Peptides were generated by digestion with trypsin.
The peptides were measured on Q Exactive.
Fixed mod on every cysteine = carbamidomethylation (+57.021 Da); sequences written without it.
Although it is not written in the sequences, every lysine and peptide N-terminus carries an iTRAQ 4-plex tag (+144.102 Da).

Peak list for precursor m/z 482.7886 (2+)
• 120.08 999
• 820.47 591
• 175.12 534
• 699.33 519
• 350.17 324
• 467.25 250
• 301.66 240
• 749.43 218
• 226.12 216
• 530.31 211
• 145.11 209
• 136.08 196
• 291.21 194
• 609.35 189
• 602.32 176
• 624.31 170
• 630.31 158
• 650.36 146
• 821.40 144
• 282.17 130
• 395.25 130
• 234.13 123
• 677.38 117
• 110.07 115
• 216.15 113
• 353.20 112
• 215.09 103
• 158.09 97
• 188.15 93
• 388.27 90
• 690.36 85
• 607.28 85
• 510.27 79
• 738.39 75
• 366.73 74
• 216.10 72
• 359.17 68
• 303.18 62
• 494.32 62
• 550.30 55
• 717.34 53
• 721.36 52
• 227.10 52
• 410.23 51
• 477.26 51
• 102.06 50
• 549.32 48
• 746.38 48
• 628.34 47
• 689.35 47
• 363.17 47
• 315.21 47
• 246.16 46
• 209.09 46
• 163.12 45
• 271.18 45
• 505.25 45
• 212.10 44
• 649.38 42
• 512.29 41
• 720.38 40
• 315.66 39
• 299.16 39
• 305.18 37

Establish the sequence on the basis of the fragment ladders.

The neutral mass calculated from the precursor m/z 482.7886 and charge 2+ is 963.563 Da.

The y series is read from the C-terminus and starts from water plus a proton (19.018):
y1 175.12: +156.10 = R
y(n) 549.32: +374.20 = a stretch of undetermined residues
y(n) 650.36: +101.04 = T
y(n) 749.43: +99.07 = V
Step from the last y ion to MH+: 215.14 = A with the terminal +144.10

b-ion ladder, read starting at the N-terminus, from a single proton (1.007):
b1 216.15: +215.14 = A with the terminal +144.10
b2 315.21: +99.06 = V
b4 530.31: +215.10 = perhaps N + T, or Q + S (order unknown)
b5 677.38: +147.07 = F
End of the b ladder to MH+ - H2O: 269.18 = perhaps L/I + R (order unknown)

The complement of y 549.32 lies 114.05 from b 530.31: N
The complement of y 175.12 lies 113.08 from b 677.38: L/I

We match the spectrum to AVTNFIR, calculated mass 963.562 Da. These steps cannot tell L from I.

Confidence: almost certain, 99%
Interpreted peaks: 175.12 y1 | 549.32 y4 | 650.36 y5 | 749.43 y6 | 216.15 b1 | 315.21 b2 | 530.31 b4 | 677.38 b5 | 158.09 y1-NH3 | 271.18 y2-NH3 | 512.29 b4-H2O | 188.15 a1 | 388.27 a3 | 649.38 a5 | 363.17 internal-TNF | 120.08 Imm-F | 145.11 intact tag